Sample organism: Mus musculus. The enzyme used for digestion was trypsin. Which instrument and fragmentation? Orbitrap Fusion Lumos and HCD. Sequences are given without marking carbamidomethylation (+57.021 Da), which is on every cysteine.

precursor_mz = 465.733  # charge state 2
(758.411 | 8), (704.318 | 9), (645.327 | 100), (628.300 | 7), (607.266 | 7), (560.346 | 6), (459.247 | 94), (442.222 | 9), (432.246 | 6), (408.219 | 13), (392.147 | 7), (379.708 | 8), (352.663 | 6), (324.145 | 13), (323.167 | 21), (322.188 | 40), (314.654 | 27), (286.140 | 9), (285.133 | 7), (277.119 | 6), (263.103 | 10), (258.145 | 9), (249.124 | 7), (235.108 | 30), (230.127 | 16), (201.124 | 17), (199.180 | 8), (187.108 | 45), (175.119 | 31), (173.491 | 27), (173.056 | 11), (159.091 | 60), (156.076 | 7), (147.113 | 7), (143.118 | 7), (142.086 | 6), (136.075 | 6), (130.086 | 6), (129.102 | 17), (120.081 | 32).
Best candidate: DGLWHFR (99%)
Calculated mass: 929.4508 Da | Backbone bonds with an ion: 6 of 6 | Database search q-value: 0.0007 | Precursor neutral mass: 929.451 Da | Cleavage: one end was not made by the enzyme | Stretches of unproven order: none
Fragment assignments:
| m/z | ion |
|---|---|
| 175.119 | y1 |
| 322.188 | y2 |
| 459.247 | y3 |
| 645.327 | y4 |
| 323.167 | y4^2+ |
| 758.411 | y5 |
| 379.708 | y5^2+ |
| 408.219 | y6^2+ |
| 173.056 | b2 |
| 286.140 | b3 |
| 442.222 | y3-NH3 |
| 628.300 | y4-NH3 |
| 314.654 | y4-NH3^2+ |
| 258.145 | a3 |
| 285.133 | internal-HF |
| 324.145 | internal-WH |
| 120.081 | imm(F) |
| 159.091 | imm(W) |